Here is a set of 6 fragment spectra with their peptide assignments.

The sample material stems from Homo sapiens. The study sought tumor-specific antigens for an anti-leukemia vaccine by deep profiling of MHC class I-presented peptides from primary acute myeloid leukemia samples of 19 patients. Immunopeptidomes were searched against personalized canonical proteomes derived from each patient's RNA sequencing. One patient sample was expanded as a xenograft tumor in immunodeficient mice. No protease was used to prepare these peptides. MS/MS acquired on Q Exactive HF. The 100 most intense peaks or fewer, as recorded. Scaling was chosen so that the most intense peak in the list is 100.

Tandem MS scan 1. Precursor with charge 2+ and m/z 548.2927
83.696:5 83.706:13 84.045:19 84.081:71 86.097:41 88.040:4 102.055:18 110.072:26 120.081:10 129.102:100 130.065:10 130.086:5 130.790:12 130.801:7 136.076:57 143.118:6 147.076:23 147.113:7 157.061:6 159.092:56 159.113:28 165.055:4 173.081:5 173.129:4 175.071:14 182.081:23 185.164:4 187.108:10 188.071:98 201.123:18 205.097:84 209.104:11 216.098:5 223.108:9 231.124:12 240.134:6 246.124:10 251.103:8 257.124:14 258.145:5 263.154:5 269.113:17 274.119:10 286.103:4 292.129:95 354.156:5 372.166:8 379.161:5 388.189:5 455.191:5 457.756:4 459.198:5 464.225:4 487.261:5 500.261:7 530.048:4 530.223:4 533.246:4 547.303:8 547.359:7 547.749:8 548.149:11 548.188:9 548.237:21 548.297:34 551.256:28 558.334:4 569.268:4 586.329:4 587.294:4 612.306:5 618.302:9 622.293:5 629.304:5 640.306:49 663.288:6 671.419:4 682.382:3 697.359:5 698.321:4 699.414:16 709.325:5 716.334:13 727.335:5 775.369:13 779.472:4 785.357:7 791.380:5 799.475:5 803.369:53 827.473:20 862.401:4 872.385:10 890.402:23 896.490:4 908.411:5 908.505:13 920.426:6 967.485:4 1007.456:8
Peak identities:
immonium Q-NH3	84.045
immonium K-NH3	84.081
immonium L/I	86.097
immonium D	88.040
immonium Y	136.076
y1+	182.081
y2-H2O+	251.103
y2+	269.113
y3-H2O+	379.161
b8++	457.756
b4+	487.261
prec++	548.297
a5+	558.334
b5+	586.329
a6+	671.419
b6-NH3+	682.382
b6+	699.414
a7+	799.475
b7+	827.473
b8-H2O+	896.490
y8+	967.485
First choice: KSRDVLQSY (strong, 90%)
Elemental formula: C47H78N14O16
Error: -1.1 ppm

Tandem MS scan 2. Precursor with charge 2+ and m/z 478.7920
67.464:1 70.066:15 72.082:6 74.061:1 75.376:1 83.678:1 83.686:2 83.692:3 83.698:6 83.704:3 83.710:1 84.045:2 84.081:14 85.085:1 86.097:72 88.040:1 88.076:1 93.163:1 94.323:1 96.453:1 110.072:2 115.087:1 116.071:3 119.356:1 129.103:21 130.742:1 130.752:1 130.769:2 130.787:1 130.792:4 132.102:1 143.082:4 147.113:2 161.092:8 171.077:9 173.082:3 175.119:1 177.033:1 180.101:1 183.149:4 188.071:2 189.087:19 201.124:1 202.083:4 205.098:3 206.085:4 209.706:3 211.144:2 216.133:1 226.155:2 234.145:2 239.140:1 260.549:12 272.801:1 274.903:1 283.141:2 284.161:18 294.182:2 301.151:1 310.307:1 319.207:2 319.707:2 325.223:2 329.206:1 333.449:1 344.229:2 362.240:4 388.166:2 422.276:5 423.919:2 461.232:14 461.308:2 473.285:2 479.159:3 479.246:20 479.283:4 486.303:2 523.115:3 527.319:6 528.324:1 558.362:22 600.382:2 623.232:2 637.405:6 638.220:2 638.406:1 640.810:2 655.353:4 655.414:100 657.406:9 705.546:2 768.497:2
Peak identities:
immonium P	70.066
immonium V	72.082
immonium T	74.061
immonium K-NH3	84.081
immonium K-NH3 iso1	85.085
immonium L/I	86.097
y1-H2O+	129.103
y1+	147.113
a2+	161.092
b2-H2O+	171.077
int. LP-CO	183.149
b2+	189.087
int. LP	211.144
y2-H2O+	216.133
y2+	234.145
b3-H2O+	284.161
int. PPV	294.182
y6-H2O++	319.207
int. PVK	325.223
y3-H2O+	344.229
y3+	362.240
int. PPVK	422.276
y4+	461.308
y5+	558.362
y6-H2O+	637.405
y6-H2O+ iso1	638.406
y6+	655.414
y7+	768.497
First choice: STLPPVKSK (very strong, 99%)
Elemental formula: C43H77N11O13
Error: -0.8 ppm

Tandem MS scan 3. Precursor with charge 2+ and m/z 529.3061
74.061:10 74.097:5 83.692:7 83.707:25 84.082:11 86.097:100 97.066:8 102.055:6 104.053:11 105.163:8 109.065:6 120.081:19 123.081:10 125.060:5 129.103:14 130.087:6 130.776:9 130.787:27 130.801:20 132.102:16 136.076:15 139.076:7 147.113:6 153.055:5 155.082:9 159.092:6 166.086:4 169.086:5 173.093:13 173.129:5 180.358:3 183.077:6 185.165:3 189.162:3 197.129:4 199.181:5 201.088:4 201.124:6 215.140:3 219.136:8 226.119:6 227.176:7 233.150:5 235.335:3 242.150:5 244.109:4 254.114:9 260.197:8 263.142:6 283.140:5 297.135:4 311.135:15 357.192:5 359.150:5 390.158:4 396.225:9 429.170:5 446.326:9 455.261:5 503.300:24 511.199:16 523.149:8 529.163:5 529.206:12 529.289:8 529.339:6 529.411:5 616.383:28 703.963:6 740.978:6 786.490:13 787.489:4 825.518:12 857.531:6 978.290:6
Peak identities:
immonium K-NH3	84.082
immonium L/I	86.097
a1+	102.055
y1-H2O+	129.103
y1-NH3+	130.087
y1+	147.113
immonium W	159.092
a2+	173.093
b2-H2O+	183.077
b2+	201.088
int. AGL	242.150
b3-H2O+	254.114
y2+	260.197
b4-H2O+	311.135
int. IGW	357.192
y4+	503.300
y5+	616.383
y7+	786.490
y7+ iso1	787.489
y8+	857.531
First choice: EAAGLIGWLK (very strong, 99%)
Elemental formula: C50H80N12O13
Error: +0.8 ppm

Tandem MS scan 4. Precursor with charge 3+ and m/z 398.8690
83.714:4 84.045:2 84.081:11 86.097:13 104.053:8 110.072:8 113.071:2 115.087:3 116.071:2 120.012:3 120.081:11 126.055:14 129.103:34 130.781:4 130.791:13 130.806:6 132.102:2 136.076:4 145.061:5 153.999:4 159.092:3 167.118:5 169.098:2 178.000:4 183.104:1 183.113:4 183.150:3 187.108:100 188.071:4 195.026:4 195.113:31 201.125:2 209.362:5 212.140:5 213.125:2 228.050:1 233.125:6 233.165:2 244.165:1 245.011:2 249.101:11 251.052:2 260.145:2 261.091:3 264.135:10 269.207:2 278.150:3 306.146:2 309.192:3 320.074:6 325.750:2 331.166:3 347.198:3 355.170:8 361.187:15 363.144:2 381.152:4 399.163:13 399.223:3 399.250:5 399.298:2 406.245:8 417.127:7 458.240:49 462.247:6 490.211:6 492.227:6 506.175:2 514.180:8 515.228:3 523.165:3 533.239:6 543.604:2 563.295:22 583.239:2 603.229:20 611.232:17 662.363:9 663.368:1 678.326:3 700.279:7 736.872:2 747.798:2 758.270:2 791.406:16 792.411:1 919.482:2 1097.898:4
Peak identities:
immonium E-H2O	84.045
immonium K-NH3	84.081
immonium M	104.053
b2+	145.061
immonium W	159.092
y2+	306.146
y3+	462.247
b5-H2O+	515.228
b5+	533.239
y4+	563.295
y5+	662.363
y5+ iso1	663.368
y6+	791.406
y6+ iso1	792.411
First choice: SGMKEVTRTW (strong, 90%)
Elemental formula: C51H83N15O16S
Error: -0.9 ppm

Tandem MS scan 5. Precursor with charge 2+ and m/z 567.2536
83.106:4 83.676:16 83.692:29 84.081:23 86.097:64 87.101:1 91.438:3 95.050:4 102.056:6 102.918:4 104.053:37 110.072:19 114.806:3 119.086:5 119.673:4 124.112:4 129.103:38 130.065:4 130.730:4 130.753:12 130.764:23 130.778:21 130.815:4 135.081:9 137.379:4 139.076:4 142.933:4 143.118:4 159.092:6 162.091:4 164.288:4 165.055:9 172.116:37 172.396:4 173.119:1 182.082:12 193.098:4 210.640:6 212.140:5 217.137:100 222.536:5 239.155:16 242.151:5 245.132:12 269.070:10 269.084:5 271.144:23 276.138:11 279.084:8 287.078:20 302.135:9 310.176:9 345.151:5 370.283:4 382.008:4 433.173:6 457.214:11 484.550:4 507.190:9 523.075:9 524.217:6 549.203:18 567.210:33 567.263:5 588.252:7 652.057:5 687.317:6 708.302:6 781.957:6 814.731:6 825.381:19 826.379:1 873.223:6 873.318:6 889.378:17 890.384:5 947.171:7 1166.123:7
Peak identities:
immonium K-NH3	84.081
immonium L/I	86.097
immonium L/I iso1	87.101
immonium M	104.053
y1+	182.082
a2+	217.137
b2+	245.132
int. SDV	302.135
y2+	310.176
int. SDVM	433.173
y3+	457.214
y4+	588.252
y5+	687.317
y7-CH4SO+	825.381
y7-CH4SO+ iso1	826.379
y7+	889.378
y7+ iso1	890.384
First choice: MISDVMM(ox)KY (strong, 95%)
Elemental formula: C48H80N10O15S3
Error: -3.6 ppm

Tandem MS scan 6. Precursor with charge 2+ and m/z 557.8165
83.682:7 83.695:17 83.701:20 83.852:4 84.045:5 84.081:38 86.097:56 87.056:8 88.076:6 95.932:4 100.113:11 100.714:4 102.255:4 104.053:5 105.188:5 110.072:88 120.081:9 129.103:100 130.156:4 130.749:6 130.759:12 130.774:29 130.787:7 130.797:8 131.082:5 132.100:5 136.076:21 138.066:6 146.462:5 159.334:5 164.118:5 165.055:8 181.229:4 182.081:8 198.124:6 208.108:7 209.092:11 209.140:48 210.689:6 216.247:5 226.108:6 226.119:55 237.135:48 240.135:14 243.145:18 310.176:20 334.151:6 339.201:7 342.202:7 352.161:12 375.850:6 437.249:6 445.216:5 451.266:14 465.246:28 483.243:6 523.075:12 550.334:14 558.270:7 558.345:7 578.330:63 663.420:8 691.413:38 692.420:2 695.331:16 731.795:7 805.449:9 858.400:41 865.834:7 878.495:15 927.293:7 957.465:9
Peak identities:
immonium K-NH3	84.081
immonium L/I	86.097
immonium N	87.056
immonium H	110.072
immonium Y	136.076
y1+	182.081
a2+	209.140
b2+	237.135
int. NK	243.145
y2+	310.176
b3-H2O+	334.151
int. DLL	342.202
b3+	352.161
a4+	437.249
b4+	465.246
a5+	550.334
b5+	578.330
a6+	663.420
b6+	691.413
b6+ iso1	692.420
b7+	805.449
y7+	878.495
First choice: HVDLLINKY (very strong, 99%)
Elemental formula: C52H83N13O14
Error: +0.2 ppm